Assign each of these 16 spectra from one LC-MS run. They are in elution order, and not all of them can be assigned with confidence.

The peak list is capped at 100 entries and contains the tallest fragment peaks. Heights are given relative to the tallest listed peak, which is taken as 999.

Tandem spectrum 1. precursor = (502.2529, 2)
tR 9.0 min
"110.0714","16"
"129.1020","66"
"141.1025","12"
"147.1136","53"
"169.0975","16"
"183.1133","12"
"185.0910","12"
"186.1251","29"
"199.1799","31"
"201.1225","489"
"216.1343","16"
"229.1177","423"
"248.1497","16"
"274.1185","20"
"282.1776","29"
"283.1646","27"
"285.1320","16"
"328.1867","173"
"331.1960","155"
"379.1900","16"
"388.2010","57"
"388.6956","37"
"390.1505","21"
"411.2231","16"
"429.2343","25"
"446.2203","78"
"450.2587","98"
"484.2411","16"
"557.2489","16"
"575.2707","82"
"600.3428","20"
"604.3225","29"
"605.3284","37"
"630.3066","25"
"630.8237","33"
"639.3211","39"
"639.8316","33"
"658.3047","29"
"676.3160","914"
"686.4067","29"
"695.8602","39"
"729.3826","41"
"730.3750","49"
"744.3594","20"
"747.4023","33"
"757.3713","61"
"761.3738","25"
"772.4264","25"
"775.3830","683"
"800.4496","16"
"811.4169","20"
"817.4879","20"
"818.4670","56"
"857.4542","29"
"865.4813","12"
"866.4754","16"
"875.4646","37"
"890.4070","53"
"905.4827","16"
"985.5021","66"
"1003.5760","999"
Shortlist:
#1 DLVTEDPSK - probable
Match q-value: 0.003
Ions assigned:
129.1020 y1-H2O
147.1136 y1
185.0910 internal-PS
201.1225 a2
216.1343 y2-H2O
229.1177 b2
328.1867 b3
331.1960 y3
379.1900 y7-H2O++
388.2010 y7++
411.2231 b4-H2O
429.2343 b4
446.2203 y4
557.2489 y5-H2O
575.2707 y5
658.3047 y6-H2O
676.3160 y6
757.3713 y7-H2O
775.3830 y7

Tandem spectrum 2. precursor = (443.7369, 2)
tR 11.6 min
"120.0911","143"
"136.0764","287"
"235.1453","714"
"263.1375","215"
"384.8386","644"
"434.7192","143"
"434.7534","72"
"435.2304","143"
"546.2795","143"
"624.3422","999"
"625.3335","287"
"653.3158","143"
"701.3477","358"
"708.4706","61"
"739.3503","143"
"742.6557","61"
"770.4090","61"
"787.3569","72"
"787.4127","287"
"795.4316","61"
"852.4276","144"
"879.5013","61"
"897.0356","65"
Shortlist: unassigned

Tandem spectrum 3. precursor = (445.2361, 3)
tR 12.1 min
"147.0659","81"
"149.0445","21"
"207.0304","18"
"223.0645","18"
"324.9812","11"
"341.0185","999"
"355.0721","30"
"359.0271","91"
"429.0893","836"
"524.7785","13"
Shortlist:
#1 TPSSGEKSPKTSK - uncertain
Ions assigned:
524.7785 y10++

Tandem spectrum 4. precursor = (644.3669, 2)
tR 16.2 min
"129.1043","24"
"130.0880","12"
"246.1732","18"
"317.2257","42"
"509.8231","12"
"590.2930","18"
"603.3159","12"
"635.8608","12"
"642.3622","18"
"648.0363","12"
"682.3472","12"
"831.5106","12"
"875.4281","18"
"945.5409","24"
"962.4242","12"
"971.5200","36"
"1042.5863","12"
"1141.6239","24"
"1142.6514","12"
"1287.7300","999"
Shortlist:
#1 SVRDAILTDAVK - probable
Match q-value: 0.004
Ions assigned:
130.0880 y1-NH3
635.8608 precursor-NH3++
642.3622 b6
945.5409 y9
971.5200 b9
1141.6239 b11
1287.7300 precursor

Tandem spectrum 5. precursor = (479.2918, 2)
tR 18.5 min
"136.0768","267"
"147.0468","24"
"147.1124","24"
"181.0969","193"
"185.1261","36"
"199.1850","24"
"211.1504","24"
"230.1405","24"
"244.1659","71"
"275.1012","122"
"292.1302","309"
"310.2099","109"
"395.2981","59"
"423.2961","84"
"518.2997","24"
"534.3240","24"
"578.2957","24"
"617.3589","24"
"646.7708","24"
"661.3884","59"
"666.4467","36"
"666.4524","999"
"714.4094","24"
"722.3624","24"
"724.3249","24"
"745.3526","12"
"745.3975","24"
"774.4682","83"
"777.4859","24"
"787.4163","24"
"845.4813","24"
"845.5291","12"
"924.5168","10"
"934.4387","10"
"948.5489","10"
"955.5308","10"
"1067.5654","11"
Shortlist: unassigned

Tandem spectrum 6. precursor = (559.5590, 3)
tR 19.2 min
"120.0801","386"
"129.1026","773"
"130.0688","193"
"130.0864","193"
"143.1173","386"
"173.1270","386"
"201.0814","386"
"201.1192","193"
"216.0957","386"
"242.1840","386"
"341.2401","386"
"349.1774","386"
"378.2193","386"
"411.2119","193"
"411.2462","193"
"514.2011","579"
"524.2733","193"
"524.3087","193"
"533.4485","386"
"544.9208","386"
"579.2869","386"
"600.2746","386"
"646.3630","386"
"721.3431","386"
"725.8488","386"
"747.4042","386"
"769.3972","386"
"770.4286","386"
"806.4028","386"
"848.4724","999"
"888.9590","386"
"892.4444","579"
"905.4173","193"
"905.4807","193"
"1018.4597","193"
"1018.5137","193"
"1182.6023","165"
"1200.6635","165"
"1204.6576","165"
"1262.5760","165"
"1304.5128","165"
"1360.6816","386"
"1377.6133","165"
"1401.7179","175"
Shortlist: none found

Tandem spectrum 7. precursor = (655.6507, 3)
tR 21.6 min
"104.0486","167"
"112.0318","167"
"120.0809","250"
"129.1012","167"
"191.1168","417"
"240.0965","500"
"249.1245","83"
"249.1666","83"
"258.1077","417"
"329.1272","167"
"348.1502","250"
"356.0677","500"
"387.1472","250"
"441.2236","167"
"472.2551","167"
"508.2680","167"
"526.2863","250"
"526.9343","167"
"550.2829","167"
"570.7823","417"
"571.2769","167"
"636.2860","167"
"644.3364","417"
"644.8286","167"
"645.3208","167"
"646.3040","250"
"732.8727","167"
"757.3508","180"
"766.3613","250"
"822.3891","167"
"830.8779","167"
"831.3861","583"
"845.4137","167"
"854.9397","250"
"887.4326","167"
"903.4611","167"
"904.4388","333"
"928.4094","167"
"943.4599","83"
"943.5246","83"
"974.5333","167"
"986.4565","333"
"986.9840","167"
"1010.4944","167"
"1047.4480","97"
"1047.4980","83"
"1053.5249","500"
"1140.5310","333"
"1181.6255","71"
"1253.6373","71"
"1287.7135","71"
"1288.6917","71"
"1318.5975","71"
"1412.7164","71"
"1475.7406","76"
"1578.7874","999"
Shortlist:
#1 [+42.0106]-SQEPDLLSPSMSANYKR - favoured
Ions assigned:
240.0965 b2-H2O
258.1077 b2
387.1472 b3
526.2863 internal-PDLLS
526.9343 y14+++
570.7823 y10++
732.8727 y13-NH3++
845.4137 y15-H2O++
1053.5249 y9
1140.5310 y10
1253.6373 y11
1578.7874 y14

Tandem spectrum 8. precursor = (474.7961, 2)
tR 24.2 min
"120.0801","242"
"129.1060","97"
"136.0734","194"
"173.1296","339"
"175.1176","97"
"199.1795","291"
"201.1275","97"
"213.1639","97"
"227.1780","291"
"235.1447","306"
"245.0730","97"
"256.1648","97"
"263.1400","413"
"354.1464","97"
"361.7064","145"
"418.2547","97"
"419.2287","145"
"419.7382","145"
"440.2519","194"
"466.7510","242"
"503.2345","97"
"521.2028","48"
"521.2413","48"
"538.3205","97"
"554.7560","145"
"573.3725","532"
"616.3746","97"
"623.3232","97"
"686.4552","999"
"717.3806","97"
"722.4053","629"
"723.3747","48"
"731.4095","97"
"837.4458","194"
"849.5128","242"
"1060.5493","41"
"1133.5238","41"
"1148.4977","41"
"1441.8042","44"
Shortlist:
#1 VYLVSVLR - favoured
Ions assigned:
136.0734 Imm-Y
175.1176 y1
235.1447 a2
263.1400 b2
573.3725 y5
686.4552 y6
849.5128 y7

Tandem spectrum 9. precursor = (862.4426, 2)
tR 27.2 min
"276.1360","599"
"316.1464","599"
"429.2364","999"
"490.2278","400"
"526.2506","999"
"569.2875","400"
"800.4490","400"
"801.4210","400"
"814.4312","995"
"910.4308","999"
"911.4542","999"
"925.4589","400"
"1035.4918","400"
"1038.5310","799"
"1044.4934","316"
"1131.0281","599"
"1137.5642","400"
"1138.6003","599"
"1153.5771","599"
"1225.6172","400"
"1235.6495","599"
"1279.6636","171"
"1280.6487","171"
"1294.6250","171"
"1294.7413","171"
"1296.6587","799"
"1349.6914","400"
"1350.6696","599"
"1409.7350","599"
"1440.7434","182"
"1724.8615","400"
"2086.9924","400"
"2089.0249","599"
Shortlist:
#1 [+42.0106]-SSVIASNIPSSISYEK - uncertain
Ions assigned:
316.1464 b3
429.2364 b4
526.2506 y4
569.2875 y10++
814.4312 b8
1137.5642 y10

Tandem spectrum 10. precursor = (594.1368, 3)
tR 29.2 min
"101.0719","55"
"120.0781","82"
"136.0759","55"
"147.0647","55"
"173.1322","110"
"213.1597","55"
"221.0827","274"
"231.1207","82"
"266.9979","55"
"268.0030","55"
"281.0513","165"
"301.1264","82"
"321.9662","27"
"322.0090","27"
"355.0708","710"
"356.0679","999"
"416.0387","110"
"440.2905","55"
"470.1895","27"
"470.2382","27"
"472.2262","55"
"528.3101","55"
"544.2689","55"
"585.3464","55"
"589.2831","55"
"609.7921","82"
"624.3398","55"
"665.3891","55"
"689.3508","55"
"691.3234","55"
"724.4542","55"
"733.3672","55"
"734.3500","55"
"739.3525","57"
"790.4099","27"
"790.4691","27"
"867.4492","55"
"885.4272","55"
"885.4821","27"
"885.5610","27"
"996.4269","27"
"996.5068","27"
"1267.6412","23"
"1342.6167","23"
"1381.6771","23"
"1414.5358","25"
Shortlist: not identified

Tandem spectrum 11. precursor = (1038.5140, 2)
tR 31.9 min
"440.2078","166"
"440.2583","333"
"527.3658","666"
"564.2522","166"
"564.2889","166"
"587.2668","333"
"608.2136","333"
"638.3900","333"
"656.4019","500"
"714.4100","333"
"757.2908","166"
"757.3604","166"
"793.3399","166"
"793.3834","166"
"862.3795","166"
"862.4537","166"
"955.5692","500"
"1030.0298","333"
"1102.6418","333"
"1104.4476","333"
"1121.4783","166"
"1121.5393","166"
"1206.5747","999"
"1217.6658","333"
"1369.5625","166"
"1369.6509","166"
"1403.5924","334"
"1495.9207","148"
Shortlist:
#1 ETVGNNMNNFIWEPALVK - uncertain
Ions assigned:
638.3900 y6-H2O
656.4019 y6
955.5692 y8
1102.6418 y9
1104.4476 b10-NH3
1121.4783 b10
1403.5924 b12-NH3

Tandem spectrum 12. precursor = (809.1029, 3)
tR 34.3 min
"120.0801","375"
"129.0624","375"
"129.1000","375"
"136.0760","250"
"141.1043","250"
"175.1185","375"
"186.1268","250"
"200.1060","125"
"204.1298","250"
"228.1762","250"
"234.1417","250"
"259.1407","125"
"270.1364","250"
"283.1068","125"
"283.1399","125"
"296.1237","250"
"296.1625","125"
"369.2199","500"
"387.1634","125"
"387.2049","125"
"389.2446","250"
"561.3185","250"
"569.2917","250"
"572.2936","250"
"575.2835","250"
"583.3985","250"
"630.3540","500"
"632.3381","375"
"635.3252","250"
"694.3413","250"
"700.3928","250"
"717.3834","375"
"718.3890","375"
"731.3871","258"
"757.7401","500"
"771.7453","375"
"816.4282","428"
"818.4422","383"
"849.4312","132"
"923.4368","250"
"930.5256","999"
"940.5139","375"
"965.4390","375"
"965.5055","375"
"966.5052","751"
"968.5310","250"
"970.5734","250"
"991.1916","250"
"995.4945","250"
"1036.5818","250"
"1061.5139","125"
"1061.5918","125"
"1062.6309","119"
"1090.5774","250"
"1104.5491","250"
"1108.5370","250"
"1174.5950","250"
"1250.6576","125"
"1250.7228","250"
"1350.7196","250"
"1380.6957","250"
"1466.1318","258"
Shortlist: unknown

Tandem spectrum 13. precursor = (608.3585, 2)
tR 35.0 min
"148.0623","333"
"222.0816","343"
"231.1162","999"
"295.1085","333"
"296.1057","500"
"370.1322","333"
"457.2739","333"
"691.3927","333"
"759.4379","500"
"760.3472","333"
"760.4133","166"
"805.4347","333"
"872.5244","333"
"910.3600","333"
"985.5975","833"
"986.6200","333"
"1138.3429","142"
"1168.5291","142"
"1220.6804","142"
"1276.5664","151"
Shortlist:
#1 MVLLEQLLTR - probable
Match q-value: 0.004
Ions assigned:
231.1162 b2
759.4379 y6
872.5244 y7
985.5975 y8

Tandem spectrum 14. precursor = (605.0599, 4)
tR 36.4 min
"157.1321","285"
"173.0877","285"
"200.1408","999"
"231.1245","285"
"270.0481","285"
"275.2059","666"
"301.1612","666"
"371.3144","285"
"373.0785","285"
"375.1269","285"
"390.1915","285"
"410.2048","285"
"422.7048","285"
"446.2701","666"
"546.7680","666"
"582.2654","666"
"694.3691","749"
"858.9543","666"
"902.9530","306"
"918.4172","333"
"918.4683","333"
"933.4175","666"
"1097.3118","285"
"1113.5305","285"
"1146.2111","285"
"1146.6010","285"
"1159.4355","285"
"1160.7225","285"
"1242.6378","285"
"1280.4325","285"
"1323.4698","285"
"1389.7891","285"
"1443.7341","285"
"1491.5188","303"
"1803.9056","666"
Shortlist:
#1 NIGETVSESIELLVNEYHDKK - uncertain
Ions assigned:
200.1408 a2
275.2059 y2
410.2048 y6++
694.3691 y11++
858.9543 y14++
1803.9056 y15

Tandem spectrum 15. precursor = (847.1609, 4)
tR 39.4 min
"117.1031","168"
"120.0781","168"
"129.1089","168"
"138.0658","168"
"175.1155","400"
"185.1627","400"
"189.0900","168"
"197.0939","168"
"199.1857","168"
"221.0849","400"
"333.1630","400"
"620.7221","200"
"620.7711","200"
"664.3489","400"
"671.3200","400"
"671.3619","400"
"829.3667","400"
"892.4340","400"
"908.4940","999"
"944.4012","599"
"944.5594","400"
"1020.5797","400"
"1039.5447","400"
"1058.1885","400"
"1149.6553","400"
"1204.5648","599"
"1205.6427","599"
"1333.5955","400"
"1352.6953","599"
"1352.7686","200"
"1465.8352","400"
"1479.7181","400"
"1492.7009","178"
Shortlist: no peptide assigned

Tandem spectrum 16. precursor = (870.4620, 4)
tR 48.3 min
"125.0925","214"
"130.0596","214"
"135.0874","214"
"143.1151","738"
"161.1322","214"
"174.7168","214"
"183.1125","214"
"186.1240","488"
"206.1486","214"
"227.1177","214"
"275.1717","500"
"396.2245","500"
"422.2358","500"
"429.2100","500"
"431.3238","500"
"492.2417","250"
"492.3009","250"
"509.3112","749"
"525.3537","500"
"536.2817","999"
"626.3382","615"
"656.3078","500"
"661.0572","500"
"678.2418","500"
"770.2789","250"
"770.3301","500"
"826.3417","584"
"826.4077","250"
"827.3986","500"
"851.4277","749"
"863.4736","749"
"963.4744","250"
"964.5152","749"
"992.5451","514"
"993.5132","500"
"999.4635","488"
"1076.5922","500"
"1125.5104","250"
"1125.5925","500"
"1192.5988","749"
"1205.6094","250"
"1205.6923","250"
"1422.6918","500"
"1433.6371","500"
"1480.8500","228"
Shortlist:
#1 LVPALNIPDELIEEGLQVIDDSIEEVVNFGKA - uncertain
Ions assigned:
275.1717 y3
422.2358 y4
536.2817 y5
863.4736 y8
1192.5988 y11
1422.6918 y13

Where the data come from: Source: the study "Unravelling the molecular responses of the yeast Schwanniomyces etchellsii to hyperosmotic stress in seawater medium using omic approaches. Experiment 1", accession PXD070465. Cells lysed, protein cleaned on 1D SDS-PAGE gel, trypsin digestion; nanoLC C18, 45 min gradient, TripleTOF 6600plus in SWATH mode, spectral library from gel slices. Recorded for this sample: organism: Schwanniomyces etchellsii; strain: CECT 11406; material: yeast cells. The proteins underwent trypsin digestion. Instrument used: TripleTOF 6600+.